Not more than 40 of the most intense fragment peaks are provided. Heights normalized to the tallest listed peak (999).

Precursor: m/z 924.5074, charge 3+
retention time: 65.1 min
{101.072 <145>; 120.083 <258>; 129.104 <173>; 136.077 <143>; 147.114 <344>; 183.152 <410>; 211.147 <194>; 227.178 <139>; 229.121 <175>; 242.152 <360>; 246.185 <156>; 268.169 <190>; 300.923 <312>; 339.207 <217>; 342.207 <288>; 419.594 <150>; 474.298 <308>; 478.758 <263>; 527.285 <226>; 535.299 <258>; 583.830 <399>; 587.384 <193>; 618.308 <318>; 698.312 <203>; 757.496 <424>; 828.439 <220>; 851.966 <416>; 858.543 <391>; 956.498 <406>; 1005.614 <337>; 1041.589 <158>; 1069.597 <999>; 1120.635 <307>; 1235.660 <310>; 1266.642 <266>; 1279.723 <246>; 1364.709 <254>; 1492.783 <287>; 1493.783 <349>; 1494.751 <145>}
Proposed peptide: LQAN[-17.0265]AHPIQLPIGAEDDFTGIIDLVK
Conf.: 70%
Observed mass: 2770.500 Da
Marked peaks: y(1) (147.114), y(2) (246.185), y(4) (474.298), y(5) (587.384), y(7) (757.496), y(8) (858.543), y(9) (1005.614), y(10) (1120.635), y(11) (1235.660), y(12) (1364.709), y(14) (1492.783), y(16)^2 (851.966), b(2) (242.152), b(6) (618.308), b(8) (828.439), b(9) (956.498), b(9)^2 (478.758), b(10) (1069.597), b(10)^2 (535.299), b(11)^2 (583.830), b(12) (1279.723), y(1)-H2O (129.104), int(PI-CO) (183.152), int(PI) (211.147), int(II) (227.178), int(ID) (229.121), int(PIG) (268.169), int(PIQ) (339.207), int(IID) (342.207), imm. Q (101.072), imm. F (120.083), y(14)+i (1493.783)

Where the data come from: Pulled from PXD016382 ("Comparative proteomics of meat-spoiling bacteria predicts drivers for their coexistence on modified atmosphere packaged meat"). Sample details: material: bacterial cells; medium: meat simulation medium; time: exponential growth phase. Protease: trypsin. MS/MS on Q Exactive HF-X, fragmentation by HCD.